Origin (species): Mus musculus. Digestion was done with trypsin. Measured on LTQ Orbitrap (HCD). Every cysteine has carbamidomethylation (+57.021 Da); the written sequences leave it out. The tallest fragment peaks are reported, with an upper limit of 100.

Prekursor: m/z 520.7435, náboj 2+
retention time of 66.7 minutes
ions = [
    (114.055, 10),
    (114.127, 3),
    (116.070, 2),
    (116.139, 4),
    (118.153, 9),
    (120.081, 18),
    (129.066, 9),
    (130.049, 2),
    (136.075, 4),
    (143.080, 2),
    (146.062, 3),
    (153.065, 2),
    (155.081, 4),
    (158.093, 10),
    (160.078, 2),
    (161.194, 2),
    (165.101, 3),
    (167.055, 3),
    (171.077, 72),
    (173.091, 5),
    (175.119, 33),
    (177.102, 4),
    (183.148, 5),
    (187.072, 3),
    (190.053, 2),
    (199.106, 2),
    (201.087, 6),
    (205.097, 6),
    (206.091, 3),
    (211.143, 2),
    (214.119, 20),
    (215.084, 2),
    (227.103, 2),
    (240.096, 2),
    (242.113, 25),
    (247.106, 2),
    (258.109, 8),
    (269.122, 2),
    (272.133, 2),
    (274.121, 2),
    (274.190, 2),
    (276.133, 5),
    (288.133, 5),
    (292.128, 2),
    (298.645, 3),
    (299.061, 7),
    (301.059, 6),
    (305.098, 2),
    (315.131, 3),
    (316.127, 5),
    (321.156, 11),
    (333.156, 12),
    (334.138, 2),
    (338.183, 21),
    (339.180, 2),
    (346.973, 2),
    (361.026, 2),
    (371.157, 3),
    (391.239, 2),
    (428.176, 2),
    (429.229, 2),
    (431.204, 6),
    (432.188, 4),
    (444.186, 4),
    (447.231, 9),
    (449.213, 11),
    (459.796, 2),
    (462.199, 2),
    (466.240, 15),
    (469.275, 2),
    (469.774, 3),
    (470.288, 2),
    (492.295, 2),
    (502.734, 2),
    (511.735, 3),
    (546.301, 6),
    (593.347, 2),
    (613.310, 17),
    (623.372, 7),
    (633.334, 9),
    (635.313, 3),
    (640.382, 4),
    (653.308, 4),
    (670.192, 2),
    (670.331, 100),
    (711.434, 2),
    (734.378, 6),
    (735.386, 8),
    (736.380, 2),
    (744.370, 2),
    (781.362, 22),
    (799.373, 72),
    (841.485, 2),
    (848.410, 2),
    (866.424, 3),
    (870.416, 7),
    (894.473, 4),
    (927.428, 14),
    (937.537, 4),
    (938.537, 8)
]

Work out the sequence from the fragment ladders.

Since the precursor at m/z 520.7435 has charge 2+, its neutral mass is 1039.472 Da.

y fragments, read from the C-terminus, starting with one water and one proton (19.018):
y1 175.119: +156.101 = R
y2 338.183: +163.064 = Y
y3 466.240: +128.057 = Q
y4 613.310: +147.070 = F
y5 670.331: +57.021 = G
y6 799.373: +129.042 = E
y7 870.416: +71.043 = A
y8 927.428: +57.012 = G
What remains between the final y ion and the whole peptide (MH+)? 113.05 = A with the terminal +42.01

Reading from the N-terminal end, the b series starts at a proton (1.007):
b1 114.055: +113.048 = A with the terminal +42.01
b2 171.077: +57.022 = G
b3 242.113: +71.036 = A
b4 371.157: +129.044 = E
b5 428.176: +57.019 = G

This spectrum was matched to (ac)-AGAEGFQYR, which has a computed mass of 1039.472 Da.

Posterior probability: 0.99
Fragment annotation:
- 175.119: y1 +R
- 338.183: y2 +Y
- 466.240: y3 +Q
- 613.310: y4 +F
- 670.331: y5 +G
- 799.373: y6 +E
- 870.416: y7 +A
- 927.428: y8 +G
- 114.055: b1 +(ac)-A
- 171.077: b2 +G
- 242.113: b3 +A
- 371.157: b4 +E
- 428.176: b5 +G
- 158.093: y1-NH3
- 321.156: y2-NH3
- 449.213: y3-NH3
- 298.645: y4-NH3++
- 653.308: y5-NH3
- 781.362: y6-H2O
- 153.065: b2-H2O
- 143.080: a2
- 214.119: a3
- 511.735: prec-H2O++
- 129.066: int(GA)
- 173.091: int(AE-CO)
- 177.102: int(GF-CO)
- 187.072: int(EG)
- 201.087: int(AE)
- 205.097: int(GF)
- 240.096: int(GAE-H2O)
- 258.109: int(GAE)
- 276.133: int(FQ)
- 292.128: int(QY)
- 315.131: int(GAEG)
- 316.127: int(EGF-H2O)
- 333.156: int(GFQ)
- 334.138: int(EGF)
- 462.199: int(EGFQ)
- 120.081: Imm-F
- 136.075: Imm-Y